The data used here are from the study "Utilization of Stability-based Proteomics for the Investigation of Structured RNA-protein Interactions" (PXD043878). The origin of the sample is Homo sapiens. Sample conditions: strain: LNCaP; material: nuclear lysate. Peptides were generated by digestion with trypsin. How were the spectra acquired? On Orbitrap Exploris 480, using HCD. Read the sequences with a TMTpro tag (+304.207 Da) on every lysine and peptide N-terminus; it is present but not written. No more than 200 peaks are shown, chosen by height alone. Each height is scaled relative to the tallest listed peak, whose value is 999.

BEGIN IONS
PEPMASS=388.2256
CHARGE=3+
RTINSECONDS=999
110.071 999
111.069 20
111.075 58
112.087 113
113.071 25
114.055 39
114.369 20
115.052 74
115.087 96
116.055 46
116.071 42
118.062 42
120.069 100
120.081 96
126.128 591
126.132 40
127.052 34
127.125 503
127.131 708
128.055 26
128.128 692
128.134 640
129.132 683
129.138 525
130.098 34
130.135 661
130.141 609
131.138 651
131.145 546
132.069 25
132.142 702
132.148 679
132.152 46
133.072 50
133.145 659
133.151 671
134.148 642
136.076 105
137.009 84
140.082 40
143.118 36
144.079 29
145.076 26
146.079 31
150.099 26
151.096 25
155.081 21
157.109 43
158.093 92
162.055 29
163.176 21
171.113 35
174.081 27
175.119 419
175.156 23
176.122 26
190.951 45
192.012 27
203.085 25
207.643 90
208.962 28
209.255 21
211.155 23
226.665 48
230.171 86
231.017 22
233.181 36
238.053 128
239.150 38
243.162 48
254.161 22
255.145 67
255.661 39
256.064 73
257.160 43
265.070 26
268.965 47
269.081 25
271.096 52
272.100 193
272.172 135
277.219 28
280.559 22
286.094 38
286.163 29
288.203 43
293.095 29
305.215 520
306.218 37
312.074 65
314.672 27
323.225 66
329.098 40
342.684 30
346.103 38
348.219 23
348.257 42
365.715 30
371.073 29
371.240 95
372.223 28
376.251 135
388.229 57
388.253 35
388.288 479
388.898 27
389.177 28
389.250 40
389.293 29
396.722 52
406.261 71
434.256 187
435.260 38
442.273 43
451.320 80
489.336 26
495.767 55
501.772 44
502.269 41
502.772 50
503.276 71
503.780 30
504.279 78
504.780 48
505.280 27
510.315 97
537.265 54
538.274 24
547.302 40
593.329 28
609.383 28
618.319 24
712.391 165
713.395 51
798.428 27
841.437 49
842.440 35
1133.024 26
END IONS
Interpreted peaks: imm(R-NH3) 112.087, reporter 126.128, reporter 126.132, reporter 127.125, reporter 127.131, reporter 128.128, reporter 128.134, reporter 129.132, reporter 129.138, reporter 130.135, reporter 130.141, reporter 131.138, reporter 131.145, reporter 132.142, reporter 132.148, reporter 132.152, reporter 133.145, reporter 133.151, reporter 134.148, y1-H2O 157.109, y1-NH3 158.093, y1 175.119, y1 13C 176.122, y2-H2O 254.161, y2-NH3 255.145, y4-NH3++ 255.661, y2 272.172, intact tag 305.215, intact tag 13C 306.218, y3 371.240, parent+++ 388.229, b4++ 396.722, a1 406.261, b1 434.256, b1 13C 435.260, y4-NH3 510.315, b2 537.265, y5-NH3 609.383, b3-H2O 618.319, y6-NH3 712.391, y6-NH3 13C 713.395
Peptide call: ECVRVPR
Confidence: confident
Mods: only the fixed ones | Theoretical neutral mass: 1161.6613 Da | Precursor mass error: -5.4 ppm | Share of listed intensity explained: 69% | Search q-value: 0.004 | From protein: Cleavage and polyadenylation specificity factor subunit 7 (CPSF7, Q8N684) | Species: Homo sapiens | Order not fixed by the main ion series: V3-R4